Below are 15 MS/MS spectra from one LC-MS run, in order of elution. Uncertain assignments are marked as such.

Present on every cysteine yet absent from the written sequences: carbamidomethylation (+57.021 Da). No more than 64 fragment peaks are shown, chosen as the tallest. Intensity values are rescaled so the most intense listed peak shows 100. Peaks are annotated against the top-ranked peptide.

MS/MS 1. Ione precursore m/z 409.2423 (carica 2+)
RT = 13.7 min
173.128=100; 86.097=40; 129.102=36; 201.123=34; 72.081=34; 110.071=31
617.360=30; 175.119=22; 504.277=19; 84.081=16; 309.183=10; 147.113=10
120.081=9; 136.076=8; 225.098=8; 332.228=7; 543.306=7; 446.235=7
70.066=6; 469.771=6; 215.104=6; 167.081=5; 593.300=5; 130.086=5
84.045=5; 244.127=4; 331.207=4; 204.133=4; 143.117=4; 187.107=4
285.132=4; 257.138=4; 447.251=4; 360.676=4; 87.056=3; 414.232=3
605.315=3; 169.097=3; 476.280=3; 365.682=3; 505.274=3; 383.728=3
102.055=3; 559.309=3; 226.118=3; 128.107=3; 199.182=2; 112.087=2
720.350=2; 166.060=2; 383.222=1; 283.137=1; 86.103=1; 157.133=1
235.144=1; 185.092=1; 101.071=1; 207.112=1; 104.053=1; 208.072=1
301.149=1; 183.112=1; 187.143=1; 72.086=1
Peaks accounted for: 147.113 = y1 +K | 204.133 = y2 +G | 332.228 = y3 +K | 447.251 = y4 +D | 504.277 = y5 +G | 617.360 = y6 +L | 309.183 = y6^2 | 201.123 = b2 +SI | 129.102 = y1-H2O | 130.086 = y1-NH3 | 187.107 = y2-NH3 | 244.127 = y5-NH3^2 | 183.112 = b2-H2O | 173.128 = a2 | 301.149 = int. GDK | 414.232 = int. LGDK | 84.081 = imm K-NH3 | 86.097 = imm L/I
Peptide call: SILGDKGK (0.99)

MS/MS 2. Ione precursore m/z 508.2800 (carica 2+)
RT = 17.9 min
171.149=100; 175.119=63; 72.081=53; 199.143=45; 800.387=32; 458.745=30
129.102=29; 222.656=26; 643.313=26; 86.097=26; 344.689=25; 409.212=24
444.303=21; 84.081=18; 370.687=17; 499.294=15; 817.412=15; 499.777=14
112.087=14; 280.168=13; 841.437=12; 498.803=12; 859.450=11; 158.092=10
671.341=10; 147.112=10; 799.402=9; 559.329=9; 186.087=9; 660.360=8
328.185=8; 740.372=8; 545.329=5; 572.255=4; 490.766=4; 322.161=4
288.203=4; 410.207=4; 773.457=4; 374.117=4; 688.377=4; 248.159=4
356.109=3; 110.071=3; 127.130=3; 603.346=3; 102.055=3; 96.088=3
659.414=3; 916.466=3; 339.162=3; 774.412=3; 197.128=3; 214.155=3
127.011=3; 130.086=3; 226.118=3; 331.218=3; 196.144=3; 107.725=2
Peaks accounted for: 175.119 = y1 +R | 331.218 = y2 +R | 444.303 = y3 +L | 559.329 = y4 +D | 280.168 = y4^2 | 688.377 = y5 +E | 344.689 = y5^2 | 817.412 = y6 +E | 409.212 = y6^2 | 458.745 = y7^2 +V | 199.143 = b2 +VV | 328.185 = b3 +E | 572.255 = b5 +ED | 841.437 = b7 +LR | 158.092 = y1-NH3 | 671.341 = y5-NH3 | 799.402 = y6-H2O | 800.387 = y6-NH3 | 171.149 = a2 | 356.109 = int. EED-H2O | 374.117 = int. EED | 72.081 = imm V | 86.097 = imm L/I | 102.055 = imm E | 112.087 = imm R-NH3
Peptide call: VVEEDLRR (0.99)

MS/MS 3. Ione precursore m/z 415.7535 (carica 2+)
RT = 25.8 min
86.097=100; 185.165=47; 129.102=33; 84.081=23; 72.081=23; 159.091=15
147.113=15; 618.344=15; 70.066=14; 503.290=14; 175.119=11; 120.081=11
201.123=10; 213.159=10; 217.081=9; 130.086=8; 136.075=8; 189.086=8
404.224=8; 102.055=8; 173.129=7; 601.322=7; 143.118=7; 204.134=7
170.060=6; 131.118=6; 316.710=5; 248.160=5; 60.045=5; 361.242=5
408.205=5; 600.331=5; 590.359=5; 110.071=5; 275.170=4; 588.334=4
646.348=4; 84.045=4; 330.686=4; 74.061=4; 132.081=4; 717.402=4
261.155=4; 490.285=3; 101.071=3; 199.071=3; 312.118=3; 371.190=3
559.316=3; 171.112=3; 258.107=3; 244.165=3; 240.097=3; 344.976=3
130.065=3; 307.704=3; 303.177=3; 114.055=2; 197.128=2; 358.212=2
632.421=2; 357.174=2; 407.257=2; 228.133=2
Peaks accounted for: 147.113 = y1 +K | 248.160 = y2 +T | 361.242 = y3 +L | 490.285 = y4 +E | 618.344 = y5 +Q | 213.159 = b2 +LV | 129.102 = y1-H2O | 130.086 = y1-NH3 | 600.331 = y5-H2O | 601.322 = y5-NH3 | 185.165 = a2 | 228.133 = int. VQ | 240.097 = int. QE-H2O | 258.107 = int. QE | 357.174 = int. VQE | 371.190 = int. QEL | 72.081 = imm V | 74.061 = imm T | 84.045 = imm E-H2O | 84.081 = imm K-NH3 | 86.097 = imm L/I | 101.071 = imm Q | 102.055 = imm E
Peptide call: LVQELTK (0.80) / LVEQITK (0.15)
The fragments do not clearly separate these candidates.

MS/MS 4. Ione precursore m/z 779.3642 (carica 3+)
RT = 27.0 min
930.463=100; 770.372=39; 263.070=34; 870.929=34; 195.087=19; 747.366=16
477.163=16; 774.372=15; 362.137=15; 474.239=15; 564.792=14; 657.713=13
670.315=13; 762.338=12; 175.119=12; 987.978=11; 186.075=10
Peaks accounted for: 747.366 = y13^2 | 930.463 = y17^2 | 987.978 = y18^2 +D | 263.070 = b2 +M[+15.9949]D | 362.137 = b3 +V | 477.163 = b4 +D | 774.372 = y14-NH3^2
Peptide call: M[+15.9949]DVDPPTASESKDTVEVKDEK (0.60)

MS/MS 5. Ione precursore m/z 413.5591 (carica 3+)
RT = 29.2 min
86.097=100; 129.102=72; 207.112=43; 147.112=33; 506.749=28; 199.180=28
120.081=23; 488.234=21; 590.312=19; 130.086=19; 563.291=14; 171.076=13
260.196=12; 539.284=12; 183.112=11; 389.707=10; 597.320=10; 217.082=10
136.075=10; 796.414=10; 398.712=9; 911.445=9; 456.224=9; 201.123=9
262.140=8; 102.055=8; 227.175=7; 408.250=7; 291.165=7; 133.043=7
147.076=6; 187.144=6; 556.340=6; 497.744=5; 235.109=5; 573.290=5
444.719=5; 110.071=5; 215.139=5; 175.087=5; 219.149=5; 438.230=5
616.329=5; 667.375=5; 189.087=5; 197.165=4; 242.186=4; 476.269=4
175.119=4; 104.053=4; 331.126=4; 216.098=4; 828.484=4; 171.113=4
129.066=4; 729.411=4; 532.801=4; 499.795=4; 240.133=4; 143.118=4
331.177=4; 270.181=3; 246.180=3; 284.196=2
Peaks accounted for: 147.112 = y1 +K | 291.165 = y3 +GS | 438.230 = y4 +F | 539.284 = y5 +T | 667.375 = y6 +K | 796.414 = y7 +E | 398.712 = y7^2 | 911.445 = y8 +D | 456.224 = y8^2 | 506.749 = y9^2 +T | 563.291 = y10^2 +L | 227.175 = b2 +IL | 129.102 = y1-H2O | 130.086 = y1-NH3 | 389.707 = y7-H2O^2 | 497.744 = y9-H2O^2 | 199.180 = a2 | 187.144 = int. LT-CO | 189.087 = int. TD-CO | 215.139 = int. LT | 217.082 = int. TD | 86.097 = imm L/I | 102.055 = imm E | 120.081 = imm F
Peptide call: ILTDEKTFGSK (0.99)

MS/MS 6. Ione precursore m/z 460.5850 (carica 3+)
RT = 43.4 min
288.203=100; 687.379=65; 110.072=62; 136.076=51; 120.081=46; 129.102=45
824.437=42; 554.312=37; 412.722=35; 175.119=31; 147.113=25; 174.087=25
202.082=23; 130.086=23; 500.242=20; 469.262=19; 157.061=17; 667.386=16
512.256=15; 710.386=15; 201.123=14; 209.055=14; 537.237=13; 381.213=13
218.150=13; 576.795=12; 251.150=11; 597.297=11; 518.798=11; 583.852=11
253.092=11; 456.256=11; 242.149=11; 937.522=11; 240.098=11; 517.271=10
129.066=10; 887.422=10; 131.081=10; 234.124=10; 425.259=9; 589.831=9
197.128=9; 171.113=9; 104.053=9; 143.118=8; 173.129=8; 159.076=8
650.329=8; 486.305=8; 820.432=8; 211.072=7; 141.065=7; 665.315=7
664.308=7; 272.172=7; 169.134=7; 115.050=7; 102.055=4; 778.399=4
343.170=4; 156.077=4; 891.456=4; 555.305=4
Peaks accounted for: 175.119 = y1 +R | 288.203 = y2 +L | 517.271 = y4 +ND | 687.379 = y6 +GI | 824.437 = y7 +H | 412.722 = y7^2 | 937.522 = y8 +L | 469.262 = y8^2 | 518.798 = y9^2 +V | 554.312 = y10^2 +A | 589.831 = y11^2 +A | 202.082 = b2 +NS | 500.242 = y4-NH3 | 174.087 = a2 | 131.081 = int. SA-CO | 141.065 = int. SA-H2O | 143.118 = int. AV-CO | 159.076 = int. SA | 171.113 = int. AV | 242.149 = int. AAV | 251.150 = int. LH | 110.072 = imm H
Peptide call: NSAAVLHGINDLR (0.99)

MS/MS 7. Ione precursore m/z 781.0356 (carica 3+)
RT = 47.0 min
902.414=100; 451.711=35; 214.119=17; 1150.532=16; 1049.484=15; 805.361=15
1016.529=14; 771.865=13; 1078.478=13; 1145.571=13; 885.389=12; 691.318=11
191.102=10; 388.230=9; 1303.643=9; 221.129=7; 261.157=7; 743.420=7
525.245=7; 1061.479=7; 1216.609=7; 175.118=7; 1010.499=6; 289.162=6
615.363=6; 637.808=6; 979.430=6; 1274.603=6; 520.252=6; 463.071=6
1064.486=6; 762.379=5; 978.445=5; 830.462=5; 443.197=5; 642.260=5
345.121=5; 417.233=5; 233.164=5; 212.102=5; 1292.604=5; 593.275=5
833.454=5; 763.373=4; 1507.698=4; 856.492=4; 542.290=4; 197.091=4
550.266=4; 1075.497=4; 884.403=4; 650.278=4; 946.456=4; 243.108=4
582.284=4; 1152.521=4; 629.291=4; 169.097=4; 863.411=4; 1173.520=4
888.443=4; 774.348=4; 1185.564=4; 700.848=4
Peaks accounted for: 261.157 = y2 +NK | 520.252 = y4 +MQ | 691.318 = y6 +GN | 805.361 = y7 +N | 902.414 = y8 +P | 451.711 = y8^2 | 1049.484 = y9 +F | 525.245 = y9^2 | 1150.532 = y10 +T | 1064.486 = y19^2 | 214.119 = b2 +VN | 650.278 = b6 | 1078.478 = b10 | 1292.604 = b12 +IT | 885.389 = y8-NH3 | 443.197 = y8-NH3^2 | 197.091 = b2-NH3 | 1274.603 = b12-H2O | 637.808 = b12-H2O^2 | 212.102 = int. PN | 243.108 = int. QN
Peptide call: VNTDGYKDQGITFPNGNMQNK (0.99)

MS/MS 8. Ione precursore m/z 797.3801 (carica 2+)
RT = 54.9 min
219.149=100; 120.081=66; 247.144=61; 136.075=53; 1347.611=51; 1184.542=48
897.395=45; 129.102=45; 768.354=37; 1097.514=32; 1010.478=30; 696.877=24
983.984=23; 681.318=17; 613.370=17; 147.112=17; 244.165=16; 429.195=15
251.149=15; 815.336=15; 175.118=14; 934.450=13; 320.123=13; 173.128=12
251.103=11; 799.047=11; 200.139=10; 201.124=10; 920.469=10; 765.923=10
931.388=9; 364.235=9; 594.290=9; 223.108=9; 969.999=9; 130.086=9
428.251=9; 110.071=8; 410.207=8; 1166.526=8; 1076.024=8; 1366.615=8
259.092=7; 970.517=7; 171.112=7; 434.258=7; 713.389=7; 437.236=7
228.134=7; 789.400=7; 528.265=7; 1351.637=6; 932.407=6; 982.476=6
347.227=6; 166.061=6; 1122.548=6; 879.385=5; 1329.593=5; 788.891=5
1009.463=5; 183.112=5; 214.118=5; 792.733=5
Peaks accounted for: 147.112 = y1 +K | 347.227 = y3 +SL | 434.258 = y4 +S | 594.290 = y5 +C | 681.318 = y6 +S | 768.354 = y7 +S | 897.395 = y8 +E | 1010.478 = y9 +L | 1097.514 = y10 +S | 1184.542 = y11 +S | 1347.611 = y12 +Y | 247.144 = b2 +FV | 410.207 = b3 +Y | 129.102 = y1-H2O | 130.086 = y1-NH3 | 879.385 = y8-H2O | 1166.526 = y11-H2O | 1329.593 = y12-H2O | 219.149 = a2 | 173.128 = int. SL-CO | 183.112 = int. SL-H2O | 201.124 = int. SL | 223.108 = int. YS-CO | 251.103 = int. YS | 120.081 = imm F | 136.075 = imm Y
Peptide call: FVYSSLESSCSSLK (0.99)

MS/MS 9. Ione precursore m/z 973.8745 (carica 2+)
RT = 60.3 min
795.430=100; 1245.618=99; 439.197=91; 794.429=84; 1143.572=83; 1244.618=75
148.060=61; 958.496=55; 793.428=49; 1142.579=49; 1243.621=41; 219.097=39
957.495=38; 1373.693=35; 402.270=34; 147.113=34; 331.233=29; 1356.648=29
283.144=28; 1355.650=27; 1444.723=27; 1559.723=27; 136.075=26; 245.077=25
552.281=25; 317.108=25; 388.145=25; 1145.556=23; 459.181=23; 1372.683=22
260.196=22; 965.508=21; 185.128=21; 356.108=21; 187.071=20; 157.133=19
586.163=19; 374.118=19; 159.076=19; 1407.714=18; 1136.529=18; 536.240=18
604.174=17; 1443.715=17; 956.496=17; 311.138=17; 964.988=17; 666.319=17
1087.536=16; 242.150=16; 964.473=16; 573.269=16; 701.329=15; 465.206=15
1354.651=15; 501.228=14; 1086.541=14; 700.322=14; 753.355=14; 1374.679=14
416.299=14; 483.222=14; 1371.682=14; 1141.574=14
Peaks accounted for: 148.060 = y1 +E | 219.097 = y2 +A | 311.138 = b2 +YF | 439.197 = b3 +Q | 552.281 = b4 +I | 666.319 = b5 +N | 753.355 = b6 +S | 283.144 = a2 | 136.075 = imm Y
Peptide call: YFQINSQEDDDEEDAE (0.90)

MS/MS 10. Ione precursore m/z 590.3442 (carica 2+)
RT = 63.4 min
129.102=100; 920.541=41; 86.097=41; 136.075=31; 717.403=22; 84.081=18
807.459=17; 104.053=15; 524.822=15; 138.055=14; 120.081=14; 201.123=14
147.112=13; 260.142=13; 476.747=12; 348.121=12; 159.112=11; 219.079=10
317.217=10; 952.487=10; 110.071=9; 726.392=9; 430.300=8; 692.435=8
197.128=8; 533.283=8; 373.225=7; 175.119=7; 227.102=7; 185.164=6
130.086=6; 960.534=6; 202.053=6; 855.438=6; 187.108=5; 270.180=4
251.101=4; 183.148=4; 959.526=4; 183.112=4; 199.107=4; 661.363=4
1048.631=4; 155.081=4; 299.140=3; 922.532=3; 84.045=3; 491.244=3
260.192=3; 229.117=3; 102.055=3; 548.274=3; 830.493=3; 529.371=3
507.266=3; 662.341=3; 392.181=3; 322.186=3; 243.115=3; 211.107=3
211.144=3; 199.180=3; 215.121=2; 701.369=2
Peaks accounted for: 147.112 = y1 +K | 317.217 = y3 +GL | 430.300 = y4 +L | 529.371 = y5 +V | 692.435 = y6 +Y | 807.459 = y7 +D | 920.541 = y8 +L | 1048.631 = y9 +K | 524.822 = y9^2 | 260.142 = b2 +MK | 373.225 = b3 +L | 129.102 = y1-H2O | 130.086 = y1-NH3 | 243.115 = b2-NH3 | 270.180 = int. VLG | 392.181 = int. LDY | 84.081 = imm K-NH3 | 86.097 = imm L/I | 104.053 = imm M | 136.075 = imm Y
Peptide call: MKLDYVLGLK (0.99)
Probably co-isolated: AM[+15.9949]ELPIFGQR/2 at m/z 589.30, with 175.119 = y1 | 219.079 = b2 | 348.121 = b3 | 507.266 = y4 | 717.403 = y6 | 959.526 = y8

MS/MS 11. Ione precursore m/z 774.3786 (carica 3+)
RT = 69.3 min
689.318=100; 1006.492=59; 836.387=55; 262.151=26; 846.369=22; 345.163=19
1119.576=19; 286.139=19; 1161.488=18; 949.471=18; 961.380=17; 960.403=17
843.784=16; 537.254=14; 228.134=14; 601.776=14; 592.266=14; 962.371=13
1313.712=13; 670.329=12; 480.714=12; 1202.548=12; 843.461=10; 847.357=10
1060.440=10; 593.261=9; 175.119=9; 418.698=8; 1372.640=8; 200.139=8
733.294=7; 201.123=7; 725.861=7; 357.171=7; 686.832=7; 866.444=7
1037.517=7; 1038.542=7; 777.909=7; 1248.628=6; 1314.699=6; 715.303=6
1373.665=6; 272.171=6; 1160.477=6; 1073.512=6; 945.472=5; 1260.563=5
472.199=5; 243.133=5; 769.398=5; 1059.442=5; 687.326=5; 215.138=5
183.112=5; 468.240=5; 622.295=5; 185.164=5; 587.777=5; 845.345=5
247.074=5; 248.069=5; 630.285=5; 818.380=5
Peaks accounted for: 175.119 = y1 +R | 262.151 = y2 +S | 592.266 = y6 | 689.318 = y7 +P | 345.163 = y7^2 | 836.387 = y8 +F | 418.698 = y8^2 | 949.471 = y9 +I | 1006.492 = y10 +G | 1119.576 = y11 +I | 1248.628 = y12 +E | 1037.517 = y19^2 | 248.069 = b2 +SC | 733.294 = b6 | 846.369 = b7 +I | 480.714 = b8^2 +N | 1073.512 = b9 +L | 537.254 = b9^2 | 1202.548 = b10 +E | 601.776 = b10^2 | 1372.640 = b12 +IG | 686.832 = b12^2 | 818.380 = y8-H2O | 472.199 = b8-NH3^2 | 593.261 = b10-NH3^2 | 200.139 = int. NI-CO | 215.138 = int. LE-CO | 228.134 = int. NI | 243.133 = int. LE
Peptide call: SCDKQNINLEIGIFPGGTDSR (0.99)

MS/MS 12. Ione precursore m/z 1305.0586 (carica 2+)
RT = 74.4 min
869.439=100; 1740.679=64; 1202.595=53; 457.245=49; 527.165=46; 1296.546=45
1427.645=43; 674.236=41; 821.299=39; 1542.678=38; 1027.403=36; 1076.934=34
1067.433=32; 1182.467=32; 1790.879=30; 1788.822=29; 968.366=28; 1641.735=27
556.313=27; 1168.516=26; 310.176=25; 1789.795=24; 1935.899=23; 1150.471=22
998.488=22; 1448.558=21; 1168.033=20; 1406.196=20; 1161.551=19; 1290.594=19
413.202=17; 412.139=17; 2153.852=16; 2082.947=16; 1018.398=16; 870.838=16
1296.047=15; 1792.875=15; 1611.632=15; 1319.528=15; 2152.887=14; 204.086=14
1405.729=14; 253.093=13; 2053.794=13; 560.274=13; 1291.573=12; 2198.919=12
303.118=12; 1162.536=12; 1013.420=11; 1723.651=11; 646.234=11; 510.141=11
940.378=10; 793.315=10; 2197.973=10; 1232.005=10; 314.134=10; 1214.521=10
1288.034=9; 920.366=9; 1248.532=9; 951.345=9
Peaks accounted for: 310.176 = y2 +YK | 457.245 = y3 +F | 556.313 = y4 +V | 869.439 = y7 +PSE | 998.488 = y8 +E | 1161.551 = y9 +Y | 1290.594 = y10 +E | 1427.645 = y11 +H | 1542.678 = y12 +D | 1641.735 = y13 +V | 1788.822 = y14 +F | 1935.899 = y15 +F | 2082.947 = y16 +F | 2197.973 = y17 +D | 1168.033 = y18^2 +H | 412.139 = b3 +NCH | 527.165 = b4 +D | 674.236 = b5 +F | 821.299 = b6 +F | 968.366 = b7 +F | 1067.433 = b8 +V | 1182.467 = b9 +D | 1319.528 = b10 +H | 1448.558 = b11 +E | 1611.632 = b12 +Y | 1740.679 = b13 +E | 870.838 = b13^2 | 2053.794 = b16 +PSE | 1027.403 = b16^2 | 2152.887 = b17 +V | 1076.934 = b17^2 | 1150.471 = b18^2 +F | 1232.005 = b19^2 +Y | 510.141 = b4-NH3 | 951.345 = b7-NH3 | 1723.651 = b13-NH3 | 1018.398 = b16-H2O^2 | 940.378 = a7 | 1296.047 = precursor-H2O^2 | 1296.546 = precursor-NH3^2 | 253.093 = int. HD | 314.134 = int. EPS | 413.202 = int. PSEV | 560.274 = int. PSEVF
Peptide call: NCHDFFFVDHEYEPSEVFYK (0.99)

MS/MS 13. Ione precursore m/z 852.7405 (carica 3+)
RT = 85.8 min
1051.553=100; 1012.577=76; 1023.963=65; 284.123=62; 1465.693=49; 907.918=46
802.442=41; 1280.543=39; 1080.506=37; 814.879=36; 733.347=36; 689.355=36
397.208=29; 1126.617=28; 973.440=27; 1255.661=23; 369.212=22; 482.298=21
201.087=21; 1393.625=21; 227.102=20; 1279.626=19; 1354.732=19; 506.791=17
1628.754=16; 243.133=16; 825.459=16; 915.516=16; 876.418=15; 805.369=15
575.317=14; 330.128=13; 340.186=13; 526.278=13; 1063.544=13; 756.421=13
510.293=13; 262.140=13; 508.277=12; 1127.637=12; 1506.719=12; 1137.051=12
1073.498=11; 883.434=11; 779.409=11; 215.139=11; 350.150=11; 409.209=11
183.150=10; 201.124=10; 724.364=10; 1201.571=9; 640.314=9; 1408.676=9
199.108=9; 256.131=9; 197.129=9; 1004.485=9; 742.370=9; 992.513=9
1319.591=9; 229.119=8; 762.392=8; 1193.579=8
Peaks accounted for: 262.140 = y2 +DK | 409.209 = y3 +F | 508.277 = y4 +V | 779.409 = y6 +RD | 992.513 = y8 +NV | 1063.544 = y9 +A | 1279.626 = y11 +SE | 640.314 = y11^2 | 1408.676 = y12 +E | 1465.693 = y13 +G | 733.347 = y13^2 | 973.440 = y16^2 +M[+15.9949]WF | 1023.963 = y17^2 +T | 1080.506 = y18^2 +L | 1137.051 = y19^2 +L | 1201.571 = y20^2 +E | 284.123 = b3 +GPE | 397.208 = b4 +L | 510.293 = b5 +L | 256.131 = a3 | 369.212 = a4 | 482.298 = a5 | 340.186 = int. PEL
Peptide call: GPELLTM[+15.9949]WFGESEANVRDVFDK (0.70) / GPELLTMW[+15.9949]FGESEANVRDVFDK (0.30)
The fragments leave the site open.

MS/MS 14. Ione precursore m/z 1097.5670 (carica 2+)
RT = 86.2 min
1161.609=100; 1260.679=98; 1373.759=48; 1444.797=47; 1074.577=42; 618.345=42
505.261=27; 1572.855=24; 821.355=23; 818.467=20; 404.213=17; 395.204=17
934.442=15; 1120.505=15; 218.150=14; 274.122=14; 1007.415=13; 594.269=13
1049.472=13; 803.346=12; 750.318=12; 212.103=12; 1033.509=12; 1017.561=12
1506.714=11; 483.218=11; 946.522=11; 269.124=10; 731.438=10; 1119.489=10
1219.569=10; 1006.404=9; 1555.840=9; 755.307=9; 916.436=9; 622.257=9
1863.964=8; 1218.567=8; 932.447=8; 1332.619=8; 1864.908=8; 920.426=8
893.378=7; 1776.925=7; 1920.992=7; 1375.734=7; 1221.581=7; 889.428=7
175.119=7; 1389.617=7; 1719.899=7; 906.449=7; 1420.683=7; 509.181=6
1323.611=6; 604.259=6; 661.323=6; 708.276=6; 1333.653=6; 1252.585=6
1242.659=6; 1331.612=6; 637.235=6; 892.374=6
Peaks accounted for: 218.150 = y2 +AK | 404.213 = y4 +GE | 505.261 = y5 +T | 618.345 = y6 +L | 731.438 = y7 +I | 818.467 = y8 +S | 946.522 = y9 +Q | 1017.561 = y10 +A | 1074.577 = y11 +G | 1161.609 = y12 +S | 1260.679 = y13 +V | 1373.759 = y14 +I | 1444.797 = y15 +A | 1572.855 = y16 +Q | 1776.925 = y18 +GF | 1863.964 = y19 +S | 1920.992 = y20 +G | 274.122 = b2 +LC | 622.257 = b6 | 750.318 = b7 +Q | 821.355 = b8 +A | 934.442 = b9 +I | 1033.509 = b10 +V | 1242.659 = y13-H2O | 1555.840 = y16-NH3 | 604.259 = b6-H2O | 803.346 = b8-H2O | 916.436 = b9-H2O | 594.269 = a6 | 906.449 = a9
Peptide call: LCGSGFQAIVSGAQSILTGEAK (0.99)

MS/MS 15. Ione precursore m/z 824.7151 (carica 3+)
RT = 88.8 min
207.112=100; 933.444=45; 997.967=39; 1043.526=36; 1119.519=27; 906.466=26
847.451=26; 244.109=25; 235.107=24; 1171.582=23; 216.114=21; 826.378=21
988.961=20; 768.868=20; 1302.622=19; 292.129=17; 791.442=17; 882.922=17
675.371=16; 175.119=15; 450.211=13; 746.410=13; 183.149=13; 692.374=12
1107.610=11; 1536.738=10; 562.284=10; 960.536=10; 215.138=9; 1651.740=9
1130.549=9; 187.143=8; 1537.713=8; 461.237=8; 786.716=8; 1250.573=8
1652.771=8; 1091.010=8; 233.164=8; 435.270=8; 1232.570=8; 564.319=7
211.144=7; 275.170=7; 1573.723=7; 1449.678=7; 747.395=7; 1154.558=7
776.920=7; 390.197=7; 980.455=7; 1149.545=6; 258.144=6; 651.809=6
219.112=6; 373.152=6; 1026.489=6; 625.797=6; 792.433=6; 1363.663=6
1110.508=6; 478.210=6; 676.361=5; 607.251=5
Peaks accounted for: 175.119 = y1 +R | 435.270 = y3 +FL | 564.319 = y4 +E | 692.374 = y5 +Q | 791.442 = y6 +V | 906.466 = y7 +D | 1043.526 = y8 +H | 1171.582 = y9 +Q | 1302.622 = y10 +M | 651.809 = y10^2 | 1449.678 = y11 +F | 1536.738 = y12 +S | 768.868 = y12^2 | 1651.740 = y13 +D | 826.378 = y13^2 | 882.922 = y14^2 +L | 933.444 = y15^2 +T | 997.967 = y16^2 +E | 1091.010 = y17^2 +W | 1119.519 = y18^2 +G | 235.107 = b2 +SF | 292.129 = b3 +G | 478.210 = b4 +W | 607.251 = b5 +E | 1026.489 = y8-NH3 | 1154.558 = y9-NH3 | 988.961 = y16-H2O^2 | 1110.508 = y18-H2O^2 | 207.112 = a2 | 450.211 = a4 | 187.143 = int. TL-CO | 215.138 = int. TL | 216.114 = int. GW-CO | 244.109 = int. GW | 373.152 = int. GWE
Peptide call: SFGWETLDSFMQHDVQEFLR (0.99)

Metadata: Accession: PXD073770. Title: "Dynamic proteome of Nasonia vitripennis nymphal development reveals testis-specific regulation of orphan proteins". Organism of origin: Nasonia vitripennis. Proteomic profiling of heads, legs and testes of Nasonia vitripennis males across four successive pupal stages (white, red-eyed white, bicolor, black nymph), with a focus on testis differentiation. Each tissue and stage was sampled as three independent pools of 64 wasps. The digest was prepared with trypsin. Acquired on Q Exactive HF.